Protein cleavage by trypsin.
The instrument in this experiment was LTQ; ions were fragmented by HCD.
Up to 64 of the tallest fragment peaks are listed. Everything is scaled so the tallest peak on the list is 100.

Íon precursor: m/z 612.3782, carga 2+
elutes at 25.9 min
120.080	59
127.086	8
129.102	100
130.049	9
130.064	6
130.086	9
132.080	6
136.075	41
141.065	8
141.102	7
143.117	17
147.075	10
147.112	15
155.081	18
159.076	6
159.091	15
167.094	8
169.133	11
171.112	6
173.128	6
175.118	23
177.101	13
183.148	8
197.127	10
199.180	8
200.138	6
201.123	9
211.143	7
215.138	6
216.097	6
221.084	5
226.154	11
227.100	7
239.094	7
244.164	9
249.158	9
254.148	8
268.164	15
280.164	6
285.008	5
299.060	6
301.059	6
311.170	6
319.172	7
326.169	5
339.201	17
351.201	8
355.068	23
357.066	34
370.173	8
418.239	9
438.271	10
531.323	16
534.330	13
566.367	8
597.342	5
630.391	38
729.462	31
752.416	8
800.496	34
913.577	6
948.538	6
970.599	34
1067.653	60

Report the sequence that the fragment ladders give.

Precursor (2+) at m/z 612.3782: neutral mass 1222.742 Da.

y series (read from the C-terminus; start 19.018, water plus a proton):
y1 175.118: +156.100 = R
y3 319.172: +144.054 = a gap that could be G + S
y4 418.239: +99.067 = V
y5 531.323: +113.084 = L/I
y6 630.391: +99.068 = V
y7 729.462: +99.071 = V
y8 800.496: +71.034 = A
y9 913.577: +113.081 = L/I
y10 970.599: +57.022 = G
y11 1067.653: +97.054 = P
From the end of the y ladder to the whole peptide (MH+): 156.10 = V with the terminal +57.02

Reading from the N-terminal end, the b series starts at a proton (1.007):
b2 254.148: +253.141 = a gap that could be P + R
b3 311.170: +57.022 = G

Result: [Carbamidomethyl]-VPGLAVVLV(144.054 Da)R, incomplete where a mass is shown. Each L may be isoleucine.

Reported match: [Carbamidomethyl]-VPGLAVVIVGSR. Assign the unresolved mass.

144.054 Da is GS, whose residues add up to 144.053.
Peptide mass: 1222.740 Da (calculated).

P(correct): 0.85
Fragment assignments:
m/z 127.086: PG-CO internal
m/z 129.102: a1+
m/z 143.117: GL-CO internal
m/z 155.081: PG internal
m/z 171.112: GL internal
m/z 175.118: y1+
m/z 226.154: a2+
m/z 254.148: b2+
m/z 268.164: PGL internal
m/z 311.170: b3+
m/z 319.172: y3+
m/z 339.201: PGLA internal
m/z 418.239: y4+
m/z 438.271: PGLAV internal
m/z 531.323: y5+
m/z 534.330: y11++
m/z 630.391: y6+
m/z 729.462: y7+
m/z 800.496: y8+
m/z 913.577: y9+
m/z 970.599: y10+
m/z 1067.653: y11+